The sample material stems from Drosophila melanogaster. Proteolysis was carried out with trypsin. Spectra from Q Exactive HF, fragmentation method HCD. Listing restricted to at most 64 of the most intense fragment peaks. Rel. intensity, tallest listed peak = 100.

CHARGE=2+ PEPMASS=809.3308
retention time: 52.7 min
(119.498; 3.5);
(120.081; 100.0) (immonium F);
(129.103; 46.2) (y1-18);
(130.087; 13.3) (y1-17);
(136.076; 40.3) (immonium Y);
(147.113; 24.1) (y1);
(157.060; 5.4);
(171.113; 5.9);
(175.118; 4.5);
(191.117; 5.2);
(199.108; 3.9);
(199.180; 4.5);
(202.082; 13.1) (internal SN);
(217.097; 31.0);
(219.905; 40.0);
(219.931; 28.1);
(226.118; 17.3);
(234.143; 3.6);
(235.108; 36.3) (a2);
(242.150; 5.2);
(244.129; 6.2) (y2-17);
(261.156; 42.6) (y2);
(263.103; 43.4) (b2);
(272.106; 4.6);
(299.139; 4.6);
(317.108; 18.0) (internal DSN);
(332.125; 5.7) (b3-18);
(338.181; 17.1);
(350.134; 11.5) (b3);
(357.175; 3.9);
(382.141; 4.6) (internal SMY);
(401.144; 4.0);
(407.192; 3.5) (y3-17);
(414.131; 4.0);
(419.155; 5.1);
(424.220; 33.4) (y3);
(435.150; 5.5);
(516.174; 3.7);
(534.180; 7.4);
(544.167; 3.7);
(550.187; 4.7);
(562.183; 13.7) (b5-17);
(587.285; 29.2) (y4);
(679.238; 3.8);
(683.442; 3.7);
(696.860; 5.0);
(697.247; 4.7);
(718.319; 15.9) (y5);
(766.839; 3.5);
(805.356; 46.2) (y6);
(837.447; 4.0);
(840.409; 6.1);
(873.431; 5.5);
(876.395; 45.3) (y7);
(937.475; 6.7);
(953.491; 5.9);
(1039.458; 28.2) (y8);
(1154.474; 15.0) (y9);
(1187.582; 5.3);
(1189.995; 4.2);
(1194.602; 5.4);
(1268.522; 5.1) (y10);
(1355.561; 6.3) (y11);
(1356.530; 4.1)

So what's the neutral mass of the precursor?
Using (m/z − 1.00728) × 2, the mass is 1616.647 Da.

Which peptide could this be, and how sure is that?
FDSNDYASMYYNK
ID confidence: very strong